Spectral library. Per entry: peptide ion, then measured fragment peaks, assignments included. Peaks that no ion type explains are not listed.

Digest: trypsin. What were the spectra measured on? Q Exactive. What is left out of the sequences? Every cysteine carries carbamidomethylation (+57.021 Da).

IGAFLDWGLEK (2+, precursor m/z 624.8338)
'88.040' '16' <immonium D>
'102.055' '28' <immonium E>
'120.081' '100' <immonium F>
'129.102' '30' <y1-H2O>
'130.087' '14' <y1-NH3>
'143.118' '21' <a2>
'147.113' '20' <y1>
'159.093' '19' <immonium W>
'171.113' '60' <b2>
'242.151' '22' <b3>
'258.146' '5' <y2-H2O>
'276.134' '4' <internal-GAF>
'446.260' '14' <y4>
'632.342' '18' <y5>
'747.371' '19' <y6>
'860.454' '23' <y7>
'1007.526' '9' <y8>
'1135.575' '15' <y10>
'1136.585' '16' <y10 isotope>
Probability: 0.99